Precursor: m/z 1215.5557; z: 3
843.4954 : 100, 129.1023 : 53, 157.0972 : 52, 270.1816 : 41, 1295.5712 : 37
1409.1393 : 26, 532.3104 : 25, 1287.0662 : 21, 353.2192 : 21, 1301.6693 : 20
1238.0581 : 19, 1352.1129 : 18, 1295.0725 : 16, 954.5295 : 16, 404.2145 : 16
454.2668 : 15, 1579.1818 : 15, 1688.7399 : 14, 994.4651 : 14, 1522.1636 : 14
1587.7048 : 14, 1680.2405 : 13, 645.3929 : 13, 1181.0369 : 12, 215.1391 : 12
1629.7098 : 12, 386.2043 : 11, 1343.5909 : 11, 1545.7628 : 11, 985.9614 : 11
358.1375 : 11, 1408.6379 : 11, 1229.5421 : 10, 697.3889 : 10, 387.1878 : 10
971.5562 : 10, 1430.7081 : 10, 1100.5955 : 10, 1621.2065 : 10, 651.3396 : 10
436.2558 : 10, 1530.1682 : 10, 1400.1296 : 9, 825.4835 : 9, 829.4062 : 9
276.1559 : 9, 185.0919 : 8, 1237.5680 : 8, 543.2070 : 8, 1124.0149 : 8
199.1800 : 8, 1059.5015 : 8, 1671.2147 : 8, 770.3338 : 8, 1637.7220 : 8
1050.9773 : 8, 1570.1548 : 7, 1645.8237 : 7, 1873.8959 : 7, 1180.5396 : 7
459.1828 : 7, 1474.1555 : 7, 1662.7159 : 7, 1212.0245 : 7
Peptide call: [Acetyl]-IITTN[Deamidated]NENIDNNEENNNTNESNEQPTLKQEK (very low); or [Acetyl]-IITTNNENIDN[Deamidated]NEENNNTNESNEQPTLKQEK (very low); or [Acetyl]-IITTNNENIDNNEEN[Deamidated]NNTNESNEQPTLKQEK (very low); or [Acetyl]-IITTNN[Deamidated]ENIDNNEENNNTNESNEQPTLKQEK (very low)
Precursor neutral mass: 3643.645 Da
Matched peaks, taking the likeliest candidate: y2 at 276.1559; y3 at 404.2145; y4 at 532.3104; y5 at 645.3929; y7 at 843.4954; y8 at 971.5562; y9 at 1100.5955; y11 at 1301.6693; y11^2+ at 651.3396; y12 at 1430.7081; y14 at 1645.8237; y16 at 1873.8959; y17^2+ at 994.4651; y20^2+ at 1180.5396; y21^2+ at 1237.5680; y22^2+ at 1295.0725; y24^2+ at 1408.6379; y26^2+ at 1530.1682; y27^2+ at 1587.7048; y29^2+ at 1688.7399; b7 at 829.4062; b28^2+ at 1621.2065; y1-H2O at 129.1023; y3-H2O at 386.2043; y3-NH3 at 387.1878; y7-H2O at 825.4835; y8-NH3 at 954.5295; y17-NH3^2+ at 985.9614; y24-NH3^2+ at 1400.1296; y27-NH3^2+ at 1579.1818; y28-NH3^2+ at 1629.7098; y29-NH3^2+ at 1680.2405; internal-IT at 215.1391; internal-NEN at 358.1375; internal-NTNE at 459.1828; internal-PTLKQE at 697.3889; y20^2+ 13C at 1181.0369; y21^2+ 13C at 1238.0581; y22^2+ 13C at 1295.5712; y24^2+ 13C at 1409.1393

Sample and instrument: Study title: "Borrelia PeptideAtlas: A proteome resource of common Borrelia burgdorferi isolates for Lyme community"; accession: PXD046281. The sample comes from Borreliella burgdorferi. Sample conditions: run type: fraction series; strain: B31-5A4; extract: total proteome, high pH reversed-phase fractionation; fraction: fraction 7.